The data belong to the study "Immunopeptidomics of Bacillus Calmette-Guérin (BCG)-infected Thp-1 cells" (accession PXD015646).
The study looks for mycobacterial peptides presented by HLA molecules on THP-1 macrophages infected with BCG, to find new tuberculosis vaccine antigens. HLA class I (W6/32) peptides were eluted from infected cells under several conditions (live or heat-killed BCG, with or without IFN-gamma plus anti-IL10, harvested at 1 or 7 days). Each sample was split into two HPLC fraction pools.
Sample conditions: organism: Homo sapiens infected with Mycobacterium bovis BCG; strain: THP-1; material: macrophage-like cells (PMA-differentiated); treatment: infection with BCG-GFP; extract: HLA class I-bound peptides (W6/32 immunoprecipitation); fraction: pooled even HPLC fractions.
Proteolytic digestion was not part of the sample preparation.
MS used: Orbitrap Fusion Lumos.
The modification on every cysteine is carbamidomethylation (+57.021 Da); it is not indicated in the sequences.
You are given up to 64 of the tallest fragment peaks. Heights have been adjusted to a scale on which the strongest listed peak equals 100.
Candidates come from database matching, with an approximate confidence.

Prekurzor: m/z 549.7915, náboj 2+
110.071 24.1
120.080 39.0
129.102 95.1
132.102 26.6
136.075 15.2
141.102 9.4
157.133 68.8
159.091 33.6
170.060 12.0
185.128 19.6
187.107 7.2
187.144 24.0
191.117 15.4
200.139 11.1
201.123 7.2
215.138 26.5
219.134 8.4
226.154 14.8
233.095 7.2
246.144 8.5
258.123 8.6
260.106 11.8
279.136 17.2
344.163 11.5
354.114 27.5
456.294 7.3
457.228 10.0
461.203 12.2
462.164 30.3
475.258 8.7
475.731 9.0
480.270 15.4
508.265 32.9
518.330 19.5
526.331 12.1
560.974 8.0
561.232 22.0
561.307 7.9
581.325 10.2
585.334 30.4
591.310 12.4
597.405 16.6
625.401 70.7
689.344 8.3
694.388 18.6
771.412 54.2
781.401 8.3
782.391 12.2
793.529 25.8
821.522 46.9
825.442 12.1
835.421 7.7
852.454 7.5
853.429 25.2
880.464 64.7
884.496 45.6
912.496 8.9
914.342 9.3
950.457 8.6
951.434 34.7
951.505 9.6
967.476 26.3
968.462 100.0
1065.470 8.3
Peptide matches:
* WAIHPTFNL [0.99]
Modified residues: none
Monoisotopic mass: 1097.5658 Da
Error: +2.4 ppm
Source protein: E3 ubiquitin-protein ligase RNF135 (RNF135, Q8IUD6)
Measured neutral mass: 1097.568 Da
Residues whose order the peaks leave open: I3-H4, P5-F7
Interpreted peaks:
* 120.080 = F immonium
* 159.091 = W immonium
* 508.265 = b4
* 132.102 = y1
* 967.476 = b8
* 853.429 = b7
* 110.071 = H immonium
* 480.270 = a4
* 591.310 = y5
* 825.442 = a7
* 475.731 = b8-NH3++
* 912.496 = y8
* 258.123 = b2
* 950.457 = b8-NH3
* 246.144 = y2
* 835.421 = b7-H2O